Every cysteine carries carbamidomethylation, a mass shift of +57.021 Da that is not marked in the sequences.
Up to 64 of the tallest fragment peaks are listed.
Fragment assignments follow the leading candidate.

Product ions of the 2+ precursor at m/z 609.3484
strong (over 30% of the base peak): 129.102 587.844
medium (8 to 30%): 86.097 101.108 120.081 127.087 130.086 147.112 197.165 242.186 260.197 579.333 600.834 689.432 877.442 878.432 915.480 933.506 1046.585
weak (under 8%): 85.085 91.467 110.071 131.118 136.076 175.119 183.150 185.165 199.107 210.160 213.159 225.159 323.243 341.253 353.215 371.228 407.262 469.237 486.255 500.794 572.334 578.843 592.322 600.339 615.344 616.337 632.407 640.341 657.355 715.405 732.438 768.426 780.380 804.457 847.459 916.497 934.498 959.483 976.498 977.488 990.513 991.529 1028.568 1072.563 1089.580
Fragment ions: y1 (147.112), y2 (260.197), y3 (407.262), y6 (732.438), y7 (847.459), y8 (976.498), y9 (1089.580), b2 (242.186), b3 (371.228), b4 (486.255), b6 (640.341), y1-18 (129.102), y1-17 (130.086), y6-17 (715.405), y8-17 (959.483), y9-17 (1072.563), b2-17 (225.159), b3-18 (353.215), b4-17 (469.237), a1 (101.108), parent-18^2 (600.339), parent-17^2 (600.834), Imm-L/I (86.097), Imm-F (120.081)
Potential peptides:
- KLEDGPK(carb)FLK (confidence 65%)
- (carb)-KLEDGPKFLK (confidence 30%)
Neutral mass: 1216.682 Da

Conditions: Sample organism: Homo sapiens. Sample conditions: strain: LoVo. Protein digestion was performed with trypsin. Fragmentation used: HCD.